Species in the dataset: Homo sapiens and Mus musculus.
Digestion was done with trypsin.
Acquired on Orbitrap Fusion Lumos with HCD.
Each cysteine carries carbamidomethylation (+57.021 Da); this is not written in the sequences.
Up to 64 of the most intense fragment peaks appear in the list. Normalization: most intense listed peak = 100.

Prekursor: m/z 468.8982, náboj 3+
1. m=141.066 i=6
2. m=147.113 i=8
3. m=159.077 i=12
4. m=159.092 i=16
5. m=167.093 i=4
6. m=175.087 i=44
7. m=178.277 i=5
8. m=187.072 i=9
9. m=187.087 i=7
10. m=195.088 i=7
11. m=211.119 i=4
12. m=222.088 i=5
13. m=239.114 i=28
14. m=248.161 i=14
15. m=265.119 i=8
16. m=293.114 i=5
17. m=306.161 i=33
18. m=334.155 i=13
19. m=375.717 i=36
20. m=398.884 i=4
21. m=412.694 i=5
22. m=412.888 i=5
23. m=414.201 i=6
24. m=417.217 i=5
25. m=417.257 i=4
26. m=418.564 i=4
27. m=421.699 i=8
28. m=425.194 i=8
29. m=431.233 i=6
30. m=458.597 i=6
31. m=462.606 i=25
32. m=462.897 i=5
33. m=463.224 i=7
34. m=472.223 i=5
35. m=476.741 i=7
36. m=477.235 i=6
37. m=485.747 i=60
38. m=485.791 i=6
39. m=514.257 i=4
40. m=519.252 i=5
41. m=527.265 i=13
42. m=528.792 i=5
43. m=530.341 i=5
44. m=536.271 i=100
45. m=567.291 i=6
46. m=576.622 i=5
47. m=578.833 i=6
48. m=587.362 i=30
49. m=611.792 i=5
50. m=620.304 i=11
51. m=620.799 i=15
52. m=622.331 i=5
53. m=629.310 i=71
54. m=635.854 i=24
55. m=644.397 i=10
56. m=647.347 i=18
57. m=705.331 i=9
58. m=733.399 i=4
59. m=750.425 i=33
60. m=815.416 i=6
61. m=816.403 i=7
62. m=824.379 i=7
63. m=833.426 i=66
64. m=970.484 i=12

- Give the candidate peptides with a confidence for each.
  FWTHWNRETK
Probability: 0.99

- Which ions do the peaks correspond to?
  536.271 y8(2+); 629.310 y9(2+); 833.426 y6; 485.747 y7(2+); 306.161 a2; 239.114 int TH; 647.347 y5; 159.092 imm W; 620.799 y9-17(2+); 248.161 y2; 527.265 y8-18(2+); 334.155 b2; 970.484 y7; 620.304 y9-18(2+); 147.113 y1; 425.194 int WTH; 476.741 y7-18(2+); 816.403 y6-17; 463.224 precursor-17(3+); 477.235 y7-17(2+); 815.416 y6-18; 417.217 y6(2+); 462.897 precursor-18(3+); 211.119 int TH-28

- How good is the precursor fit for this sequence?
  Against the calculated m/z of 468.8984, the error is -0.5 ppm.

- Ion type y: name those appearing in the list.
  y1, y2, y5, y6, y7, y8 and y9.

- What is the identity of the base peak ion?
  Ion y8(2+) is the peak at m/z 536.271: the last 8 residues (THWNRETK), charge 2+.